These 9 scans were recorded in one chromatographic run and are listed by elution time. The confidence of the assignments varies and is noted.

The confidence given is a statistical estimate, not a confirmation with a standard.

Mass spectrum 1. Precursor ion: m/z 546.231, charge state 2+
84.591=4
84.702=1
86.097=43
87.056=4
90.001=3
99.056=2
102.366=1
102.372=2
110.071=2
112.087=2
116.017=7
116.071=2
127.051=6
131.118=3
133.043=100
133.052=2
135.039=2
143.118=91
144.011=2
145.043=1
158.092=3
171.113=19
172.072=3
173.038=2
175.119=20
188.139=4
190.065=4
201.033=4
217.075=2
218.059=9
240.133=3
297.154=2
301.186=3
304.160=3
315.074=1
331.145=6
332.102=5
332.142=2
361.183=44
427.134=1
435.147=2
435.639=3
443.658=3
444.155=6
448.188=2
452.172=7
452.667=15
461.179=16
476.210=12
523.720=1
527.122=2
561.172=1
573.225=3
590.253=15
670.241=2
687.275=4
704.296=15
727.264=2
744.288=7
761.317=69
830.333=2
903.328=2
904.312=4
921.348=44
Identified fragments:
| m/z | ion |
|---|---|
| 175.119 | y1 |
| 304.160 | y2 |
| 361.183 | y3 |
| 476.210 | y4 |
| 590.253 | y5 |
| 704.296 | y6 |
| 761.317 | y7 |
| 921.348 | y8 |
| 461.179 | y8++ |
| 171.113 | b2 |
| 331.145 | b3 |
| 158.092 | y1-NH3 |
| 573.225 | y5-NH3 |
| 687.275 | y6-NH3 |
| 744.288 | y7-NH3 |
| 452.172 | y8-H2O++ |
| 452.667 | y8-NH3++ |
| 143.118 | a2 |
| 172.072 | int GN |
| 190.065 | int C(cam)G-CO |
| 218.059 | int C(cam)G |
| 332.102 | int C(cam)GN |
| 86.097 | immonium L/I |
| 87.056 | immonium N |
| 112.087 | immonium R-NH3 |
| 133.043 | immonium C(cam) |
Matches:
1. GLC(cam)GNNDGER (0.99)

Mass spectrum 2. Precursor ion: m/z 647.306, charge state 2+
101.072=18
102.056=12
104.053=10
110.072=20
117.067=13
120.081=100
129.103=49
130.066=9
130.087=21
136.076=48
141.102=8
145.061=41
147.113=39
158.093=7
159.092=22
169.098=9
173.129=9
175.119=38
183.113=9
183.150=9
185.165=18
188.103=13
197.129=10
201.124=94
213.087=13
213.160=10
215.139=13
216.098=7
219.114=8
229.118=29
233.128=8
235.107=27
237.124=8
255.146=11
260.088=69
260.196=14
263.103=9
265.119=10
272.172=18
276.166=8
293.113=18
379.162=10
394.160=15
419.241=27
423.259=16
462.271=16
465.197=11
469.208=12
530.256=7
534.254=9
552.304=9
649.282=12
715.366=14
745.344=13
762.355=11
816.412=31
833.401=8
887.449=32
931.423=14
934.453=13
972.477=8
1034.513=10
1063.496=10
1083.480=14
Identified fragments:
| m/z | ion |
|---|---|
| 147.113 | y1 |
| 260.196 | y2 |
| 423.259 | y3 |
| 552.304 | y4 |
| 715.366 | y5 |
| 816.412 | y6 |
| 887.449 | y7 |
| 1034.513 | y8 |
| 145.061 | b2 |
| 260.088 | b3 |
| 129.103 | y1-H2O |
| 130.087 | y1-NH3 |
| 117.067 | a2 |
| 394.160 | int TYE |
| 465.197 | int ATYE |
| 102.056 | immonium E |
| 120.081 | immonium F |
| 136.076 | immonium Y |
Matches:
1. SGDFATYEYLK (0.99)

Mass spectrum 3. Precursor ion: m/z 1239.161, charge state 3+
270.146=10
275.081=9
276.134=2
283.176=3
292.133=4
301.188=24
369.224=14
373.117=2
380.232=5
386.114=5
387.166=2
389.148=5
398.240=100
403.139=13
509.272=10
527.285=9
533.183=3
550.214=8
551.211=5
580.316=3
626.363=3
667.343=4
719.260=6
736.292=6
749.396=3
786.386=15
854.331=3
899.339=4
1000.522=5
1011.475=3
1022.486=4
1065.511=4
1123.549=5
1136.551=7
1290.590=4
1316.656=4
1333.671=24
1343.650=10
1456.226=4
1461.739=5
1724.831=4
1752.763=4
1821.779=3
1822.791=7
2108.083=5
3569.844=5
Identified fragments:
| m/z | ion |
|---|---|
| 301.188 | y3 |
| 398.240 | y4 |
| 527.285 | y5 |
| 786.386 | y7 |
| 1000.522 | y9 |
| 1821.779 | y16 |
| 275.081 | b2 |
| 403.139 | b3 |
| 550.214 | b4 |
| 736.292 | b5 |
| 899.339 | b6 |
| 283.176 | y3-H2O |
| 380.232 | y4-H2O |
| 509.272 | y5-H2O |
| 386.114 | b3-NH3 |
| 533.183 | b4-NH3 |
| 719.260 | b5-NH3 |
| 276.134 | int QF |
| 389.148 | int C(cam)VE |
| 1822.791 | y16 13C |
Matches:
1. C(cam)NQFWYGGC(cam)GGNDN(deam)NFASQDMC(cam)ETIC(cam)VEPPGK as its M+2 isotope (0.30)
2. C(cam)NQFWYGGC(cam)GGN(deam)DNNFASQDMC(cam)ETIC(cam)VEPPGK as its M+2 isotope (0.25)
3. C(cam)NQFWYGGC(cam)GGNDNN(deam)FASQDMC(cam)ETIC(cam)VEPPGK as its M+2 isotope (0.25)
4. C(cam)NQFWYGGC(cam)GGNDNNFASQDMC(cam)ETIC(cam)VEPPGK as its M+3 isotope (0.05)
5. other (0.15)
Either deamidation, or the instrument picked a heavier isotope.

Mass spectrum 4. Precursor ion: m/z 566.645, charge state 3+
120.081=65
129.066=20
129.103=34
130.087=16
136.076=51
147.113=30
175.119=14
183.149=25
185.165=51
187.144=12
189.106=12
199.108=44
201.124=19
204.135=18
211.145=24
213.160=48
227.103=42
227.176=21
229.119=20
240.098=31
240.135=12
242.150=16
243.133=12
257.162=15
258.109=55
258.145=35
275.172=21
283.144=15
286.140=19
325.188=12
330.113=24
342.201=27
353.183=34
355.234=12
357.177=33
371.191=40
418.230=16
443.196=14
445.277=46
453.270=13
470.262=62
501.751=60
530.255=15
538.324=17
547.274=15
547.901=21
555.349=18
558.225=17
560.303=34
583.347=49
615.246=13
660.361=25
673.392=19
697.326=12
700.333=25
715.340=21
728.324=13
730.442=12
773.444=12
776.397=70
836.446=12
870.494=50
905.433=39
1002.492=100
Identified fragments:
| m/z | ion |
|---|---|
| 147.113 | y1 |
| 275.172 | y2 |
| 445.277 | y4 |
| 560.303 | y5 |
| 673.392 | y6 |
| 776.397 | y7 |
| 905.433 | y8 |
| 1002.492 | y9 |
| 501.751 | y9++ |
| 213.160 | b2 |
| 342.201 | b3 |
| 470.262 | b4 |
| 583.347 | b5 |
| 129.103 | y1-H2O |
| 130.087 | y1-NH3 |
| 257.162 | y2-H2O |
| 258.145 | y2-NH3 |
| 185.165 | a2 |
| 555.349 | a5 |
| 286.140 | int LDG |
| 330.113 | int PEC |
| 353.183 | int EQL-H2O |
| 355.234 | int QLL |
| 357.177 | int VEQ |
| 371.191 | int EQL |
| 443.196 | int LPEC |
| 453.270 | int LLPE |
| 558.225 | int PECLD |
| 615.246 | int PECLDG |
Matches:
1. LVEQLLPECLDGLQK (0.99)

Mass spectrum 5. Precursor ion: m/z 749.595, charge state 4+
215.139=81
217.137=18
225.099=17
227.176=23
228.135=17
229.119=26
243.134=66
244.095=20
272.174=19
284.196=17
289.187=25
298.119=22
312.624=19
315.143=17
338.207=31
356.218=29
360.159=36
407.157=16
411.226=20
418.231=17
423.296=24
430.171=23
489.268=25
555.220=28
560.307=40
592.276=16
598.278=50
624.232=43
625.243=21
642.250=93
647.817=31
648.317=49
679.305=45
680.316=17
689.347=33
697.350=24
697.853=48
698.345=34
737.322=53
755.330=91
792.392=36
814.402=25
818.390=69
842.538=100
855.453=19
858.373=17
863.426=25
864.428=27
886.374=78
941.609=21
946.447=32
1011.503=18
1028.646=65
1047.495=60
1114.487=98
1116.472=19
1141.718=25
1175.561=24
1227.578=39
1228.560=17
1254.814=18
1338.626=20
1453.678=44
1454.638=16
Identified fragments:
| m/z | ion |
|---|---|
| 289.187 | y3 |
| 418.231 | y4 |
| 489.268 | y5 |
| 560.307 | y6 |
| 689.347 | y7 |
| 818.390 | y8 |
| 946.447 | y9 |
| 1047.495 | y10 |
| 1175.561 | y11 |
| 1338.626 | y12 |
| 225.099 | b2 |
| 555.220 | b5 |
| 642.250 | b6 |
| 755.330 | b7 |
| 886.374 | b8 |
| 1114.487 | b10 |
| 1227.578 | b11 |
| 624.232 | b6-H2O |
| 312.624 | b6-H2O++ |
| 737.322 | b7-H2O |
| 229.119 | int LD |
| 244.095 | int QD |
| 360.159 | int MLD |
| 407.157 | int QDY |
| 430.171 | int WQD |
Matches:
1. HSTDNSLMLDIWQDYQTQEEAAEAAK as its M+1 isotope (0.99)

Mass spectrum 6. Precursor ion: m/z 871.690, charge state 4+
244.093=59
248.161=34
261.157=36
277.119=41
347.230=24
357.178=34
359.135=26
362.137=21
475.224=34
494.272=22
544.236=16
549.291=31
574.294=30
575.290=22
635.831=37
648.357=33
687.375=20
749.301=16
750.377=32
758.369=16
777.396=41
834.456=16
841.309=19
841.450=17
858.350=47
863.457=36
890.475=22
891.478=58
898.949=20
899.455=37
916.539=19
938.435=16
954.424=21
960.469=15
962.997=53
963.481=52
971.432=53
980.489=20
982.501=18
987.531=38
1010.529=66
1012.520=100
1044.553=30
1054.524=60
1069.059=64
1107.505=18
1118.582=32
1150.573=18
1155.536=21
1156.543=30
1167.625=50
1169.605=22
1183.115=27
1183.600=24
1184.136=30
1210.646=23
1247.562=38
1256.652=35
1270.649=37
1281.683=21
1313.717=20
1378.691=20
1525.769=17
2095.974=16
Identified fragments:
| m/z | ion |
|---|---|
| 248.161 | y2 |
| 347.230 | y3 |
| 549.291 | y5 |
| 648.357 | y6 |
| 777.396 | y7 |
| 890.475 | y8 |
| 987.531 | y9 |
| 494.272 | y9++ |
| 1044.553 | y10 |
| 1270.649 | y12 |
| 635.831 | y12++ |
| 1525.769 | y15 |
| 841.450 | y16++ |
| 898.949 | y17++ |
| 962.997 | y18++ |
| 1012.520 | y19++ |
| 1069.059 | y20++ |
| 1118.582 | y21++ |
| 1183.115 | y22++ |
| 1256.652 | y23++ |
| 244.093 | b2 |
| 357.178 | b3 |
| 858.350 | b8 |
| 971.432 | b9 |
| 1247.562 | b11 |
| 841.309 | b8-NH3 |
| 954.424 | b9-NH3 |
| 277.119 | int FE |
| 891.478 | y8 13C |
| 899.455 | y17++ 13C |
Matches:
1. NELGEDEAIFEVIVQDRPSAPEGPLEVSDVTK as its M+1 isotope (0.99)

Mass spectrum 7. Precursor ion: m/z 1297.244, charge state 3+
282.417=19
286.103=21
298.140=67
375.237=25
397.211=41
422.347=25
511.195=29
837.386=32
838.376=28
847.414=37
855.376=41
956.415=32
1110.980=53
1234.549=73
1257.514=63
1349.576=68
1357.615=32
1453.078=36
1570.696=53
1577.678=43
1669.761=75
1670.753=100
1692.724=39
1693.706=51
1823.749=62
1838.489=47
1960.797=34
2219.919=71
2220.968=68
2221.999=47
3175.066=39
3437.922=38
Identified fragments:
| m/z | ion |
|---|---|
| 375.237 | y3 |
| 847.414 | y7 |
| 1234.549 | y10 |
| 1349.576 | y11 |
| 1577.678 | y13 |
| 1692.724 | y14 |
| 1823.749 | y15 |
| 2219.919 | y19 |
| 855.376 | b8 |
| 956.415 | b9 |
| 1257.514 | b12 |
| 1570.696 | b15 |
| 1669.761 | b16 |
| 837.386 | b8-H2O |
| 298.140 | int PEA |
| 397.211 | int VPEA |
| 1670.753 | b16 13C |
Matches:
1. SHTAEDTLTDEGVVDVPEAVMDDIDEEELDEDISR as its M+1 isotope (0.90)

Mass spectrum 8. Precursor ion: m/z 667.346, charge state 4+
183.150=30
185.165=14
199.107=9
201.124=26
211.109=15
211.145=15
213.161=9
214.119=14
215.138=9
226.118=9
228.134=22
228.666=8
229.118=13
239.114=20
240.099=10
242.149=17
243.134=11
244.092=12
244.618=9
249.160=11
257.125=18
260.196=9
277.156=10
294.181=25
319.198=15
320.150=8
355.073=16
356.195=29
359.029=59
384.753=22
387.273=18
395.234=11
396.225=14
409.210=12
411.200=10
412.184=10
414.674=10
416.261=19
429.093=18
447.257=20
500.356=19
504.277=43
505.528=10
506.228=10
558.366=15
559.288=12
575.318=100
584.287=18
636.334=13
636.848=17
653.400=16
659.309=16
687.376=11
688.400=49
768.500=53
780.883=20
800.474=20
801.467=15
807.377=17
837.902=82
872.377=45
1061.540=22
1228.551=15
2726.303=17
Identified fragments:
| m/z | ion |
|---|---|
| 294.181 | y2 |
| 409.210 | y3 |
| 872.377 | y7 |
| 1228.551 | y10 |
| 228.134 | b2 |
| 356.195 | b3 |
| 653.400 | b6 |
| 800.474 | b7 |
| 277.156 | y2-NH3 |
| 211.109 | b2-NH3 |
Matches:
1. VQQLIAFLVQ(deam)QPADQIDNSFDFK as its M+1 isotope (0.40)
2. VQQLIAFLVQQ(deam)PADQIDNSFDFK as its M+1 isotope (0.30)
3. VQQLIAFLVQQPADQIDNSFDFK as its M+2 isotope (0.15)
4. other (0.15)
Either deamidation, or the instrument picked a heavier isotope.
Likely co-fragmented peptide: YLDNLGFLEVETPIMNQIAGGATAK, charge 4, m/z 667.09; its peaks: y3 319.198, y5 447.257, y6 504.277, b4 506.228, y7 575.318, y8 688.400, y11 1061.540

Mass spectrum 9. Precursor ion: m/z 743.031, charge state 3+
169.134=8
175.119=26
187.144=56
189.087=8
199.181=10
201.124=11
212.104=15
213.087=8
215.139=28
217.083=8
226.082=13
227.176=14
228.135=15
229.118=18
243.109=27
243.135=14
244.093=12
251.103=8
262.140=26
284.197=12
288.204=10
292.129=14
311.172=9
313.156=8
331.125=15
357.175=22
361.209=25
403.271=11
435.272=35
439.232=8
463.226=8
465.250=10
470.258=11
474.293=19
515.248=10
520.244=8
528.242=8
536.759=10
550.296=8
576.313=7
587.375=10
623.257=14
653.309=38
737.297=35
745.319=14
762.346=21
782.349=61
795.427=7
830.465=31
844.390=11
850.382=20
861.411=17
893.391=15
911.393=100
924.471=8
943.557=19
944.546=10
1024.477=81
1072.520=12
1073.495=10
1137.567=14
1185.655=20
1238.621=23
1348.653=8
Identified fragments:
| m/z | ion |
|---|---|
| 175.119 | y1 |
| 288.204 | y2 |
| 435.272 | y3 |
| 550.296 | y4 |
| 653.309 | y5 |
| 782.349 | y6 |
| 911.393 | y7 |
| 1024.477 | y8 |
| 1137.567 | y9 |
| 1238.621 | y10 |
| 229.118 | b2 |
| 520.244 | b4 |
| 762.346 | b6 |
| 861.411 | b7 |
| 893.391 | y7-H2O |
| 1348.653 | y11-H2O |
| 745.319 | b6-NH3 |
| 844.390 | b7-NH3 |
| 1072.520 | b9-H2O |
| 1073.495 | b9-NH3 |
| 201.124 | a2 |
| 187.144 | int TL-CO |
| 199.181 | int LL-CO |
| 215.139 | int TL |
| 227.176 | int LL |
| 228.135 | int QV |
| 243.109 | int QN |
| 243.135 | int LE |
| 292.129 | int YQ |
Matches:
1. IDYQNQVQTLLEECDFIR (0.99)

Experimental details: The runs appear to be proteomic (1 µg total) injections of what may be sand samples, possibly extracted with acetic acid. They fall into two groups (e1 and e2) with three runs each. Digestion: trypsin. Fragmentation technique: HCD.